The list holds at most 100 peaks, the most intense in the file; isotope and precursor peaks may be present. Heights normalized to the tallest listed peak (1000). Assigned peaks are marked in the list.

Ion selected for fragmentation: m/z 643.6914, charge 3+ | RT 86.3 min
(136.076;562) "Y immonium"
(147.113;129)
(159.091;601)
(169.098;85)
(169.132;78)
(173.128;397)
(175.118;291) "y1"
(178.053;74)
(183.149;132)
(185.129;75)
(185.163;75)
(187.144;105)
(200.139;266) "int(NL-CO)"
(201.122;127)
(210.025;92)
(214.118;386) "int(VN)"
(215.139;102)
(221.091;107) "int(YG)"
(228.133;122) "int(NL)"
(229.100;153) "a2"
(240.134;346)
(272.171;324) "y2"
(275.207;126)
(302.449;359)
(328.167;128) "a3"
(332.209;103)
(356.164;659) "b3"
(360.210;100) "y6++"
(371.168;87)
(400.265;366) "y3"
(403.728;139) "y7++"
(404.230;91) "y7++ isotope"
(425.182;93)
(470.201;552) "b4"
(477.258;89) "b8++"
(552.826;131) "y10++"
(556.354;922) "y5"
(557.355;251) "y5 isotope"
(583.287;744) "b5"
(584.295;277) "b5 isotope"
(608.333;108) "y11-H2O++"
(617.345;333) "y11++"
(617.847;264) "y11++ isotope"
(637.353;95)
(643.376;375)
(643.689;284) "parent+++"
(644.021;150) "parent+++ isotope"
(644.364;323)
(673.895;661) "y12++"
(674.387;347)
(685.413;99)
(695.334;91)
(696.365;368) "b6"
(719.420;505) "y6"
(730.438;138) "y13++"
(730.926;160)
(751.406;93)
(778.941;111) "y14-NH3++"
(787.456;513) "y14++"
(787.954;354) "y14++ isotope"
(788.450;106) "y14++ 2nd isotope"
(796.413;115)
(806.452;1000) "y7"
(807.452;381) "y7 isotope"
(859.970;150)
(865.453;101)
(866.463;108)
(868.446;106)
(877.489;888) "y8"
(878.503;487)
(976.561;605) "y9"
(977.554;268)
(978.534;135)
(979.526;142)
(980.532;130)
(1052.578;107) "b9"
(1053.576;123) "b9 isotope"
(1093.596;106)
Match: C[Pyro-carbamidomethyl]LVNLIEKVASYGVKPR, probability 70%

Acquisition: Sample species: Homo sapiens. Plasma depleted of six abundant proteins (Hu6 affinity cartridge), short SDS-PAGE migration, single band excised, trypsin digestion, label-free LC-MS/MS on Q Exactive HF. The sample: material: depleted plasma; treatment: adalimumab; clinical group: axial spondyloarthritis, non-responder. Proteolytic enzyme: trypsin. Spectra from Q Exactive HF.